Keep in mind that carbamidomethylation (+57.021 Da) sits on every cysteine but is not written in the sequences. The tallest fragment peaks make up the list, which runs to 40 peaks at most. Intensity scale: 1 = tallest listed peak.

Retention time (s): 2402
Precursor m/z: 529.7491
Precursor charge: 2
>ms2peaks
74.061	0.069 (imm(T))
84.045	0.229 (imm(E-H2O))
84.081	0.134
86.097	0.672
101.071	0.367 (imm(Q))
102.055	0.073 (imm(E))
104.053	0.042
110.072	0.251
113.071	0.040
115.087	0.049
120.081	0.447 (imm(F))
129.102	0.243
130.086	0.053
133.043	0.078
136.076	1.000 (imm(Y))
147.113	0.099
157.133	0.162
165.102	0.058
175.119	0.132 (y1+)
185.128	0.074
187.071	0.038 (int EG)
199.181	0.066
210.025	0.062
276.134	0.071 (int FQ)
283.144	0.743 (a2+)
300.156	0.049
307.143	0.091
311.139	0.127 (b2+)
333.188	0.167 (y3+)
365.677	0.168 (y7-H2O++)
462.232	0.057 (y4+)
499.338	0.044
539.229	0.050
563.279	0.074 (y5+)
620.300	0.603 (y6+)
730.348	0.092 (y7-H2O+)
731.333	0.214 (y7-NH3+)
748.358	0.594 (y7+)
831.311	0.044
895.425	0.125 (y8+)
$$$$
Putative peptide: YFQGTEGTR
Posterior probability: 0.99
Competing matches: none
Molecular formula: C46H67N13O16; Cleavages seen: 7 of 8; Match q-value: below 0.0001; Organism: Homo sapiens; Measured neutral mass: 1057.484 Da; Residues the ladder does not order: G7-T8

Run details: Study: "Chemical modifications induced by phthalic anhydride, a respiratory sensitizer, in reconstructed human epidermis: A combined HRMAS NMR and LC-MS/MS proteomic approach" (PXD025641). The sample is from Homo sapiens. The peptides come from proteins digested with trypsin. Instrument of acquisition: Q Exactive HF.